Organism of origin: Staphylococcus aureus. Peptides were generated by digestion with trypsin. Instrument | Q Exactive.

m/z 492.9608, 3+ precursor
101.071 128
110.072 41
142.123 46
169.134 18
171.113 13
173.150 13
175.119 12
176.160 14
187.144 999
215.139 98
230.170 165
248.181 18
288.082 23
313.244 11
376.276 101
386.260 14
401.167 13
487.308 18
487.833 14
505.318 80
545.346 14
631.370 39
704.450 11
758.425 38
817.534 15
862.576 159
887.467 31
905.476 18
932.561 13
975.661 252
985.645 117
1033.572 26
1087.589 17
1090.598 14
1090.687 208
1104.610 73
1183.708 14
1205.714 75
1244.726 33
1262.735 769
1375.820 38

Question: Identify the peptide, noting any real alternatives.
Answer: TLGDDIK(+229.16)EK(+229.16)
How sure: 99%

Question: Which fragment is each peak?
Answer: 187.14: a2+ | 1262.74: y7+ | 975.66: y4+ | 1090.69: y5+ | 230.17: tag ion | 862.58: y3+ | 376.28: y1+ | 215.14: b2+ | 505.32: y2+ | 1205.71: y6+ | 1375.82: y8+ | 1244.73: y7-H2O+ | 288.08: int(GDD) | 487.31: y2-H2O+ | 171.11: int(LG) | 401.17: int(LGDD)

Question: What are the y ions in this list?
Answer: y1, y2, y3, y4, y5, y6, y7 and y8.